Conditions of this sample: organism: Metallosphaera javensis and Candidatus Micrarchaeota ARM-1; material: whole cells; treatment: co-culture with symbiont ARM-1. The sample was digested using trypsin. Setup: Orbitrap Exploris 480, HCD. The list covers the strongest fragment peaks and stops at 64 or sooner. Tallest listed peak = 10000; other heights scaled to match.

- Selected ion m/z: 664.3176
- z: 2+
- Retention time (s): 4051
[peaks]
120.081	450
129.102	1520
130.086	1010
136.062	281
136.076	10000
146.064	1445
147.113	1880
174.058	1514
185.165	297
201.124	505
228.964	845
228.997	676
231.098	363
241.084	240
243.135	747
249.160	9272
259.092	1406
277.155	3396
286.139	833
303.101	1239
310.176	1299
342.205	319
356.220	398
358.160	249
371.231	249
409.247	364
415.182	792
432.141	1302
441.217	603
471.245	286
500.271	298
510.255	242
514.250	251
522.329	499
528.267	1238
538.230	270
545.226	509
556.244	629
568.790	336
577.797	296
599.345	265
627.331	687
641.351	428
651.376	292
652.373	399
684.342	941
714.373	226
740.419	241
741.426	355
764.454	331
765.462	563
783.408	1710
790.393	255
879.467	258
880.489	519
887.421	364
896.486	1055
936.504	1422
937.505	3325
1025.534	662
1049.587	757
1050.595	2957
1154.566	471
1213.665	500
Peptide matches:
  [Acetyl]-MEEIVKDYMK [98%]
Formula: C58H94N12O19S2 | Calculated monoisotopic mass: 1326.6200 Da | Error: +0.5 ppm | Intensity explained: 43% | Bond coverage: 8 of 9 | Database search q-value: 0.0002 | Residues whose order the peaks leave open: Y8-M9
Assignments:
ion	m/z
y(1)-H2O	129.102
y(1)-NH3	130.086
immonium Y	136.076
a(1)	146.064
y(1)	147.113
b(1)	174.058
b(2)	303.101
int EIV	342.205
b(3)	432.141
y(3)	441.217
int EEIV	471.245
y(4)-H2O	538.230
b(4)	545.226
y(4)	556.244
y(9)-H2O^2+	568.790
y(9)^2+	577.797
y(5)	684.342
y(6)	783.408
y(7)-NH3	879.467
b(7)	887.421
y(7)	896.486
y(8)	1025.534
y(9)	1154.566